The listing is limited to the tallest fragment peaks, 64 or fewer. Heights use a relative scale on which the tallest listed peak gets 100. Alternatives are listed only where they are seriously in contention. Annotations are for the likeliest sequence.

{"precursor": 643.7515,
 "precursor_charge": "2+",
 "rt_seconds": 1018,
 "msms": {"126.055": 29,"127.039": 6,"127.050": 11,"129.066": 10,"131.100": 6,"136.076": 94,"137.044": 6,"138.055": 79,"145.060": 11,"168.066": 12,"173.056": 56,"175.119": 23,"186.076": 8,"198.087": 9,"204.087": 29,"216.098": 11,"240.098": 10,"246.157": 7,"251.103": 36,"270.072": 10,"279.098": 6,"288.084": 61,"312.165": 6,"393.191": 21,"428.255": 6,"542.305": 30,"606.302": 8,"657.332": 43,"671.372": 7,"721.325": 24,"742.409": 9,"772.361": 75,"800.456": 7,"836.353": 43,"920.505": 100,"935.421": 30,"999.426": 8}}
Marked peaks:
y1: 175.119
y2: 246.157
y3: 393.191
y5: 606.302
y6: 721.325
y7: 836.353
y8: 999.426
b2: 173.056
b3: 288.084
y5-CH4SO: 542.305
y6-CH4SO: 657.332
y7-CH4SO: 772.361
y8-CH4SO: 935.421
b3-H2O: 270.072
a2: 145.060
immonium Y: 136.076
Hits:
1. DGDYDDNVM(+15.99)AR 0.99
Calculated monoisotopic mass: 1285.4881 Da | Backbone bonds with an ion: 8 of 10 | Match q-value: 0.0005 | Protein: FAD-linked oxidoreductase fmqD (fmqD, Q4WLW6) | Location: 53-63 | Neutral mass: 1285.488 Da | Cleavage: one end was not made by the enzyme

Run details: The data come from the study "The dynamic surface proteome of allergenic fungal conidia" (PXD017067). Conditions of this sample: material: resting conidia. The digesting enzyme was trypsin. MS instrument: Q Exactive.